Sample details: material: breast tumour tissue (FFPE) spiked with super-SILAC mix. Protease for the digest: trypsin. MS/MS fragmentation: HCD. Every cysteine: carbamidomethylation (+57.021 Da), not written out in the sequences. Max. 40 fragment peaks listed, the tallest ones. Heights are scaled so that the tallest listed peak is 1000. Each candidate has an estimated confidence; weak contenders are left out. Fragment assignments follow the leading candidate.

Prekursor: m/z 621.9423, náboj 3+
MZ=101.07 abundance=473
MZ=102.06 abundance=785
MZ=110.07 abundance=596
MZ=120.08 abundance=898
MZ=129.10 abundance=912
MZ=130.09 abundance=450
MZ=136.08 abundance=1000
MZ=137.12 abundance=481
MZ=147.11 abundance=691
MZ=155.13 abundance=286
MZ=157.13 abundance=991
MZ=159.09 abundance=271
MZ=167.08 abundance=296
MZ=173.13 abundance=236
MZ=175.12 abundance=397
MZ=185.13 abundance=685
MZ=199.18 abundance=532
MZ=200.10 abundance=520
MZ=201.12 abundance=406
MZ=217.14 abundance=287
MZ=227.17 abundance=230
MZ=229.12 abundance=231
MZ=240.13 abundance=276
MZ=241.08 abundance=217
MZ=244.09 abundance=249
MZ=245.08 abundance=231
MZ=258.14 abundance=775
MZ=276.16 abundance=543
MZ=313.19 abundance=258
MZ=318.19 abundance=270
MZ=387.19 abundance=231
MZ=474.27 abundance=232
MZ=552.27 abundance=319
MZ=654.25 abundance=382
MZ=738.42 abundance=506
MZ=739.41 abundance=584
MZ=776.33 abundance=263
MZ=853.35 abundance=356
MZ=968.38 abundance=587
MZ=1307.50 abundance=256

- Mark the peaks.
  101.07,Q immonium
102.06,E immonium
110.07,H immonium
120.08,F immonium
129.10,y(1)-H2O
130.09,y(1)-NH3
147.11,y(1)
157.13,a(2)
173.13,int IS-CO
185.13,b(2)
200.10,int AQ
201.12,int IS
258.14,y(2)-H2O
276.16,y(2)
313.19,b(3)
387.19,y(3)-H2O
552.27,y(4)
654.25,y(11)++
853.35,y(7)
968.38,y(8)
1307.50,y(11)

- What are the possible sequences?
  LAQMISDHN[+0.9840]DADFEEK [99%]

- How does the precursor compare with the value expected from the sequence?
  Expected m/z 621.9404; deviation +3.1 ppm.